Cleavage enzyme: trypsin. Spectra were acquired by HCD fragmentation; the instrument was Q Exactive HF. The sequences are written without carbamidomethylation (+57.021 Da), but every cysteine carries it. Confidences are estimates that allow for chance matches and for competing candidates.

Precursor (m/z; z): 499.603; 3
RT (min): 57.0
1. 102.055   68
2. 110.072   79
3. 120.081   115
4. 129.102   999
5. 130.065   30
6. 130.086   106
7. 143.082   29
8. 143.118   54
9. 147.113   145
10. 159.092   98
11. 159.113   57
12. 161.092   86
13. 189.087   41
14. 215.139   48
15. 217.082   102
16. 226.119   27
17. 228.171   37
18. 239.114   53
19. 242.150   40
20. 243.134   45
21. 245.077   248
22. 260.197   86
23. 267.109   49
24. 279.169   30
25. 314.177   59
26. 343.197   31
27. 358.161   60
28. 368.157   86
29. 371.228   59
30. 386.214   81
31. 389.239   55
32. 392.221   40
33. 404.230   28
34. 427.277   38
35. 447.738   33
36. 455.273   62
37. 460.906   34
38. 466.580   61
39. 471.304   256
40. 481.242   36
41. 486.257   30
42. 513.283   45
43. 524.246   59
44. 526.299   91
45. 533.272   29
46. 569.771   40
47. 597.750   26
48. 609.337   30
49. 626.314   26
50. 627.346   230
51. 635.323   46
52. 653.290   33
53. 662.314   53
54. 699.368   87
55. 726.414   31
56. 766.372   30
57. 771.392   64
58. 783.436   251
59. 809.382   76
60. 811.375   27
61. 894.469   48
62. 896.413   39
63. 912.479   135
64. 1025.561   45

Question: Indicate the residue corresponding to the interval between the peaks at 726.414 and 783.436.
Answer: The gap is 57.022, which matches glycine (G), residue mass 57.021.

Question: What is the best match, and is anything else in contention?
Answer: VKDELEGVTHELK (confident)

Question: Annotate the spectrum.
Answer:
129.102 y1-H2O
783.436 y7
627.346 y5
147.113 y1
912.479 y8
130.086 y1-NH3
526.299 y4
699.368 y12^2
368.157 THE internal
260.197 y2
110.072 imm(H)
102.055 imm(E)
771.392 b7
466.580 y12^3
358.161 DEL internal
371.228 y3-H2O
314.177 y5^2
389.239 y3
894.469 y8-H2O
635.323 y11^2
1025.561 y9
513.283 y9^2
392.221 y7^2
228.171 b2
481.242 THEL internal
447.738 y8-H2O^2
726.414 y6
343.197 b3
486.257 b9^2
609.337 y5-H2O
626.314 y11-H2O^2